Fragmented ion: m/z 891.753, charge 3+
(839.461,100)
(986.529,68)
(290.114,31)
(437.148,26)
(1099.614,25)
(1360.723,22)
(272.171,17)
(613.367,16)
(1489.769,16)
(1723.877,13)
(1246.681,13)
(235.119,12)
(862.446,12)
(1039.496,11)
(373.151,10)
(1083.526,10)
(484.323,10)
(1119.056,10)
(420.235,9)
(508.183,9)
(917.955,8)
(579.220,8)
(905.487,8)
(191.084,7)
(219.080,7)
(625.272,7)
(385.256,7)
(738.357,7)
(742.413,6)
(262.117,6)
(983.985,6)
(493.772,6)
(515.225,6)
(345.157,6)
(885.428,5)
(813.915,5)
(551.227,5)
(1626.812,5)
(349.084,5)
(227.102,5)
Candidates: {"AW[+31.9898]M[+15.9949]AAQDQPHENFIFPEEVLPR": "strong, 90%"}
Modifications: dioxidation on W2 and oxidation on M3 | Molecular formula: C120H173N31O37S | Theoretical neutral mass: 2672.2329 Da | Intensity explained: 96% | Bond coverage: 18 of 21 | Stretches of unproven order: A1-W2, D7-Q8, P21-R22
Ions assigned: y2 = 272.171, y3 = 385.256, y4 = 484.323, y5 = 613.367, y6 = 742.413, y7 = 839.461, y7++ = 420.235, y8 = 986.529, y8++ = 493.772, y9 = 1099.614, y10 = 1246.681, y11 = 1360.723, y12 = 1489.769, y13 = 1626.812, y13++ = 813.915, y14 = 1723.877, y14++ = 862.446, y16++ = 983.985, y18++ = 1083.526, y19++ = 1119.056, b2 = 290.114, b3 = 437.148, b4 = 508.183, b5 = 579.220, y15-NH3++ = 917.955, y17-NH3++ = 1039.496, b3-CH4SO = 373.151, b5-CH4SO = 515.225, a2 = 262.117, a5 = 551.227, int. M[+15.9949]A-CO = 191.084, int. M[+15.9949]A = 219.080, int. PE = 227.102, int. PH = 235.119, int. PHENF = 625.272, int. PHENFI = 738.357

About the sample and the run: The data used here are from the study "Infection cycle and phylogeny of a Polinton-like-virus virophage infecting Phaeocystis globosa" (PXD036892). Sample conditions: method: Q Exactive HF. Cleaved with trypsin. Fragmentation method: HCD.